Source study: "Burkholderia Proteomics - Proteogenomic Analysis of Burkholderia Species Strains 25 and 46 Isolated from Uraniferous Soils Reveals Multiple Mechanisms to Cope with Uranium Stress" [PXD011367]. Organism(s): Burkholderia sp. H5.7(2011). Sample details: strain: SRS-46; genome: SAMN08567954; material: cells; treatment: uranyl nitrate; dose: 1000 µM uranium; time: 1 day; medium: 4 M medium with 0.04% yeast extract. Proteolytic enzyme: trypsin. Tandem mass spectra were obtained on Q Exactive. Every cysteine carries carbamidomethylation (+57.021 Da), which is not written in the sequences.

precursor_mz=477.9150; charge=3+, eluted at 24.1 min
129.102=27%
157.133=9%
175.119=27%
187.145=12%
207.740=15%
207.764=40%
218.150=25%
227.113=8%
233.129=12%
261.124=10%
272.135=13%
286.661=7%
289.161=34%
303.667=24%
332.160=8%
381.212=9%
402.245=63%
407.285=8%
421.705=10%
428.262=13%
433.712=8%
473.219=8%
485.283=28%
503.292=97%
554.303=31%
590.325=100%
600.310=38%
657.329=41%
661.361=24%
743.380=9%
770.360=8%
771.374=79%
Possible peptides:
* SRLAGDGNASTINR - secure
Modified residues: none
Elemental formula: C56H98N22O22
Calculated monoisotopic mass: 1430.7226 Da
Precursor mass error: +0.4 ppm
Explained intensity: 70%
Cleavages seen: 10 of 13
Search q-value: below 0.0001
Observed mass: 1430.723 Da
Assignments:
y1	175.119
b2-NH3	227.113
y2-NH3	272.135
y5-H2O(2+)	286.661
y2	289.161
y3	402.245
b9(2+)	421.705
b4	428.262
b5	485.283
y4	503.292
y5	590.325
b6	600.310
b7	657.329
y6	661.361
a8	743.380
b8	771.374